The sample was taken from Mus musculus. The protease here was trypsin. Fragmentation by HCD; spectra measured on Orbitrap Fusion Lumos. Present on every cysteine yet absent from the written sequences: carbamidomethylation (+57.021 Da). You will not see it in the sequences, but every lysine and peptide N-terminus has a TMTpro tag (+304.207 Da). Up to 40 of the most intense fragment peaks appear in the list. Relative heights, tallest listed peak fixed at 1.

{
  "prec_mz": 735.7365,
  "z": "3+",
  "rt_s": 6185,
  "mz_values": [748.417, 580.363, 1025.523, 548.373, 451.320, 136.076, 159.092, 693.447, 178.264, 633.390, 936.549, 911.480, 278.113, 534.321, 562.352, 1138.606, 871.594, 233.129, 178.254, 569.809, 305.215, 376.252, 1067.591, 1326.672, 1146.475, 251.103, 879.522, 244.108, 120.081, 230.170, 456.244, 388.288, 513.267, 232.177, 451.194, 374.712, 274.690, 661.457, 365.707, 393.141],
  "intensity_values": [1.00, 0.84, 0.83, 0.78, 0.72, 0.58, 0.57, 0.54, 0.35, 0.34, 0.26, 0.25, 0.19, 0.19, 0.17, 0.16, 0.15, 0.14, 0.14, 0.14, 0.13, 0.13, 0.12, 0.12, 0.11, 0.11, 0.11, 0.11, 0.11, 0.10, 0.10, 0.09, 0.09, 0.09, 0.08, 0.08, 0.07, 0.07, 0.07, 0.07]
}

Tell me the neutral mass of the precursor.
2204.188 Da, i.e. (m/z − 1.00728) × 3.

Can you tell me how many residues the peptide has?
14 residues.

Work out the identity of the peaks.
ion	m/z
b5	748.417
y2	580.363
b7	1025.523
y1	451.320
Imm-Y	136.076
Imm-W	159.092
y3	693.447
b4	633.390
y5	936.549
b6	911.480
int. YN	278.113
b3	534.321
y2-H2O	562.352
b8	1138.606
whole tag	305.215
b1	376.252
y6	1067.591
b10	1326.672
y4	879.522
int. GW	244.108
int. DYN	393.141

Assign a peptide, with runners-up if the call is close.
AGTVDYNIMGWLEK
Chance of being right: 99%
Competing matches: none close